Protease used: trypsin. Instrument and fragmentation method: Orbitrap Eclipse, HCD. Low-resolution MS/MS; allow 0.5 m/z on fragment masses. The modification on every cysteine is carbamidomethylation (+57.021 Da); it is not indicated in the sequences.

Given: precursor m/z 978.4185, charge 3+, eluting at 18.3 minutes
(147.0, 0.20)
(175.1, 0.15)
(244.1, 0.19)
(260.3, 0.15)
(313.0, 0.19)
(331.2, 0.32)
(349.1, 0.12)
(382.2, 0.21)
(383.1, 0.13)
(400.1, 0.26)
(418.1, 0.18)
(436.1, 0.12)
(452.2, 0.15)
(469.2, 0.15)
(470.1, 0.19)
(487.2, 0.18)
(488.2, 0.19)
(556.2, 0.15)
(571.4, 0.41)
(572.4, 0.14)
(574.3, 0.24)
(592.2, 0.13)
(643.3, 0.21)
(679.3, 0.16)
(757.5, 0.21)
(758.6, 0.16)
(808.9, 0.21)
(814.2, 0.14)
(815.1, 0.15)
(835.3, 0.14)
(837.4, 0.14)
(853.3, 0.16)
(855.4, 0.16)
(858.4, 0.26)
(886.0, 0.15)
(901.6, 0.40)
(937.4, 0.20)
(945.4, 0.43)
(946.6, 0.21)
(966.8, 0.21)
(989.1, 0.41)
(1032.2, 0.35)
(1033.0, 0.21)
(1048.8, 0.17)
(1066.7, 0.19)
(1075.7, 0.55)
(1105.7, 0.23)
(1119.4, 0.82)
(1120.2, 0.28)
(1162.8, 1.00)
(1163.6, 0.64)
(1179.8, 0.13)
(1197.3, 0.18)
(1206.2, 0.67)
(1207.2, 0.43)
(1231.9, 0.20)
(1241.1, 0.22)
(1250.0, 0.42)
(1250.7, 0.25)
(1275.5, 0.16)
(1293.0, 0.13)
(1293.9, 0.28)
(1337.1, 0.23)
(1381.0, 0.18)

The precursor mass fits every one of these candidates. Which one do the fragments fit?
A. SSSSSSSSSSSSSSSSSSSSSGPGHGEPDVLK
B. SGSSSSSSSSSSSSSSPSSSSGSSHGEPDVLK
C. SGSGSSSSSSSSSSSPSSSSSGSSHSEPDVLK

A, namely SSSSSSSSSSSSSSSSSSSSSGPGHGEPDVLK. Match counts for b and y ions: 19 for A, 5 for B and 5 for C.

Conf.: very strong
Peak annotations: 260.3 -> y2+; 571.4 -> y5+; 757.5 -> y7+; 1048.8 -> y10+; 1105.7 -> y11+; 901.6 -> y19++; 1032.2 -> y22++; 1075.7 -> y23++; 1119.4 -> y24++; 1162.8 -> y25++; 1206.2 -> y26++; 1250.0 -> y27++; 1293.0 -> y28++; 175.1 -> b2+; 349.1 -> b4+; 436.1 -> b5+; 1066.7 -> y23-H2O++; 244.1 -> b3-H2O+; 331.2 -> b4-H2O+; 418.1 -> b5-H2O+; 592.2 -> b7-H2O+; 679.3 -> b8-H2O+; 853.3 -> b10-H2O+; 147.0 -> y1+ or a2+; 572.4 -> y5+ isotope